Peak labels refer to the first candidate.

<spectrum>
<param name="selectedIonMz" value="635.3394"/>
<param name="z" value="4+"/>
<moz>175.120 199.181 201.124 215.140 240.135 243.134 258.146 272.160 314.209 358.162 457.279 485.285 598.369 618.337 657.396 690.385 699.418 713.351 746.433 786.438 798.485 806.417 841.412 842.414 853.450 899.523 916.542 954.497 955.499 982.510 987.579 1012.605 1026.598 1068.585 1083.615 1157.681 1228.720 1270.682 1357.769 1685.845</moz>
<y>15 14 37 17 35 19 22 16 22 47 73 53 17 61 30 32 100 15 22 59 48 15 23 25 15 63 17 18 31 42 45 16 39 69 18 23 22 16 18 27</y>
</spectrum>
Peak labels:
175.120 → y1
618.337 → y6
746.433 → y7
916.542 → y9
987.579 → y10
1157.681 → y12
1228.720 → y13
1357.769 → y14
690.385 → b6
853.450 → b7
899.523 → y9-17
Peptide matches: {"KIYDAVYEAQEAGIAAVKPGAAFR": "90%"}
Molecular formula: C116H180N30O34
Precursor error: +0.3 ppm
Protein's organism: Streptomyces rimosus
Measured neutral mass: 2537.328 Da
Order taken from the database: K1-V6, E8-Q10, G13-I14, A16-V17, P19-F23

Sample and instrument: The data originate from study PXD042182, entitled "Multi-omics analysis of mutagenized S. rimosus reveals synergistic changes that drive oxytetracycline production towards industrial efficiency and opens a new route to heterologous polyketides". The sample is from Streptomyces rimosus subsp. rimosus. Experimental condition: material: cells. Digestion enzyme: trypsin. Measured on Q Exactive HF. These are deconvoluted peaks, so an ion of higher charge, the precursor included, can appear at its 1+ m/z.